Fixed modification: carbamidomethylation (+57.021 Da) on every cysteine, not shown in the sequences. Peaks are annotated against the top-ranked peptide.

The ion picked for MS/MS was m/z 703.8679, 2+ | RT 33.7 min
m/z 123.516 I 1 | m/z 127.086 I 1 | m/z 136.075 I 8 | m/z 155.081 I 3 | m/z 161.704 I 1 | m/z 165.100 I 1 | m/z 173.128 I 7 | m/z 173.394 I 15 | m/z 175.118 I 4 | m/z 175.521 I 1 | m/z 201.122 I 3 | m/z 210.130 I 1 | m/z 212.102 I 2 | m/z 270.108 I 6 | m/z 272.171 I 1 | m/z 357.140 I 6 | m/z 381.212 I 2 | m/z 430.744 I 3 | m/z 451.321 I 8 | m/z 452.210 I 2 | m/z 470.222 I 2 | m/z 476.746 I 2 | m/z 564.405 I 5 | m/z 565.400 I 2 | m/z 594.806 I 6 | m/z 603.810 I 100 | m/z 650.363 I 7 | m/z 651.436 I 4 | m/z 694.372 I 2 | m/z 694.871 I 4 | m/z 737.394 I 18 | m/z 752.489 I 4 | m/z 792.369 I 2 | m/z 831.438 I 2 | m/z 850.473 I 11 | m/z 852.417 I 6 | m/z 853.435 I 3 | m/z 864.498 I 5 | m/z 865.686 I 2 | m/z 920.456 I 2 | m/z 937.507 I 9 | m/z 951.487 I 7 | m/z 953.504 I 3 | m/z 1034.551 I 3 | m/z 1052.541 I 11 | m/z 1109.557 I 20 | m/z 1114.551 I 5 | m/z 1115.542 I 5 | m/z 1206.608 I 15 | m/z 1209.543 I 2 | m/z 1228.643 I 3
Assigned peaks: y12++ (603.810) | y11+ (1109.557) | y7+ (737.394) | y12+ (1206.608) | y8+ (850.473) | y10+ (1052.541) | y9+ (937.507) | y6+ (650.363) | a2+ (173.128) | internal PGN(deam) (270.108) | internal PGN(deam)S (357.140) | y12-H2O++ (594.806) | prec-H2O++ (694.871) | y1+ (175.118) | b2+ (201.122) | internal PG (155.081) | b5-H2O+ (452.210) | b5+ (470.222) | internal PG-CO (127.086)
Proposed sequence: SIPGN(deam)SLSGSAFLR (99%)
Mods: deamidation on N5 | Molecular formula: C61H99N17O21 | Calculated mass: 1405.7201 Da | Precursor error: +0.8 ppm | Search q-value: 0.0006 | Protein match: Endolytic murein transglycosylase (mltG, A0A0D8FXI7) | Location: 126-139

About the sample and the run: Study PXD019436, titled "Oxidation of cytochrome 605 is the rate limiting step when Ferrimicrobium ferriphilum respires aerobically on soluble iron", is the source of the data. Material from Ferrimicrobium acidiphilum DSM 19497 was analysed. Sample details: run type: fraction series; strain: DSM 19497; material: cells; fraction: basic reverse phase fraction 10. Protease used: trypsin. Instrument: Orbitrap Fusion, HCD.